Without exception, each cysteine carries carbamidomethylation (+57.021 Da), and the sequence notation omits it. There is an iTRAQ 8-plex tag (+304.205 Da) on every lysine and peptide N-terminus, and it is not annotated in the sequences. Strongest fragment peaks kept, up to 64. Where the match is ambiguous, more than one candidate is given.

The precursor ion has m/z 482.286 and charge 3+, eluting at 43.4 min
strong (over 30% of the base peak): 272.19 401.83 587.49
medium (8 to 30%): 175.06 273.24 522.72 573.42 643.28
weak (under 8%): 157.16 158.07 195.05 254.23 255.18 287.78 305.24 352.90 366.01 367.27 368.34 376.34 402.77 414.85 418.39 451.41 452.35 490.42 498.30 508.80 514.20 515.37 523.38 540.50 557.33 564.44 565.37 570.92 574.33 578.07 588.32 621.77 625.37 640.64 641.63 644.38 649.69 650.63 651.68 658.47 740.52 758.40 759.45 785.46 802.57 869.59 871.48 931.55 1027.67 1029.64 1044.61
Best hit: IRIDELEPR
Match probability: 99%
Share of listed intensity explained: 70% | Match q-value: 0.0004 | Protein match: Glucosidase II alpha subunit (Ganab, D3ZAN3) | Position in protein: 101-109 | Observed mass: 1443.836 Da | Residues the ladder does not order: I3-D4
What each peak is: 587.49 b7^2 | 272.19 y2 | 401.83 b4^2 | 522.72 b6^2 | 643.28 y5 | 175.06 y1 | 255.18 y2-NH3 | 418.39 b1 | 557.33 b2-NH3 | 644.38 y5 13C | 1044.61 b6 | 287.78 b2^2 | 931.55 b5 | 158.07 y1-NH3

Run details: In terms of species, the sample is from Rattus rattus. Sample details: material: INS-1E insulinoma cells; strain: INS-1E. Digestion protease: trypsin. Instrument: LTQ Orbitrap Velos, CID. MS2 resolution: low (0.5 m/z tolerance).